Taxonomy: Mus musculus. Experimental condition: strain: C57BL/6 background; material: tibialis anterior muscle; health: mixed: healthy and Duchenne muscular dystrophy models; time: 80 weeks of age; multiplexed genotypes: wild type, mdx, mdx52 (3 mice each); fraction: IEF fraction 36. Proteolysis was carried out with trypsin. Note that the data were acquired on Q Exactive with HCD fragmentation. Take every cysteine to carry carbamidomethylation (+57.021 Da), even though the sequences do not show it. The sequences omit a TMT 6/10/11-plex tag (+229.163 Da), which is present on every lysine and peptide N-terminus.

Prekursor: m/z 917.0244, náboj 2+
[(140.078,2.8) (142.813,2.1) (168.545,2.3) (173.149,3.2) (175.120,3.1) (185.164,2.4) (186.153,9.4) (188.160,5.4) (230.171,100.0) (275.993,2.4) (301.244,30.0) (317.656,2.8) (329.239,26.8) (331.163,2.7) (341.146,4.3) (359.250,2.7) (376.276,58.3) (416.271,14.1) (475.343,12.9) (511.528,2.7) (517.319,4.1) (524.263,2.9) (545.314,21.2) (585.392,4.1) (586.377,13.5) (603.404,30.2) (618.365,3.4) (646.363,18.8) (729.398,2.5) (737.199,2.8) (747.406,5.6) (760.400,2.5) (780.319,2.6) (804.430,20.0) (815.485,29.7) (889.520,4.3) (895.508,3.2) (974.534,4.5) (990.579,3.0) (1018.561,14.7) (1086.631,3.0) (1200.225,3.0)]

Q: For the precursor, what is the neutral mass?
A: 1832.034 Da [(m/z − 1.00728) × 2].

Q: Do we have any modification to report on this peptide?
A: Negative.

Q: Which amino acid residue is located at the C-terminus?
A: Lysine, symbol K.

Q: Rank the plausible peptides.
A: VSETTGLTPDQVK
Match confidence: 99%

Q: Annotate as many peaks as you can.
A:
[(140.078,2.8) [none] (142.813,2.1) [none] (168.545,2.3) [none] (173.149,3.2) [none] (175.120,3.1) [none] (185.164,2.4) [none] (186.153,9.4) [none] (188.160,5.4) [none] (230.171,100.0) [intact tag] (275.993,2.4) [none] (301.244,30.0) [a1] (317.656,2.8) [none] (329.239,26.8) [b1] (331.163,2.7) [none] (341.146,4.3) [internal PDQ] (359.250,2.7) [y1-NH3] (376.276,58.3) [y1] (416.271,14.1) [b2] (475.343,12.9) [y2] (511.528,2.7) [none] (517.319,4.1) [a3] (524.263,2.9) [none] (545.314,21.2) [b3] (585.392,4.1) [y3-H2O] (586.377,13.5) [y3-NH3] (603.404,30.2) [y3] (618.365,3.4) [a4] (646.363,18.8) [b4] (729.398,2.5) [b5-H2O] (737.199,2.8) [none] (747.406,5.6) [b5] (760.400,2.5) [none] (780.319,2.6) [none] (804.430,20.0) [b6] (815.485,29.7) [y5] (889.520,4.3) [none] (895.508,3.2) [none] (974.534,4.5) [none] (990.579,3.0) [none] (1018.561,14.7) [b8] (1086.631,3.0) [y8] (1200.225,3.0) [none]]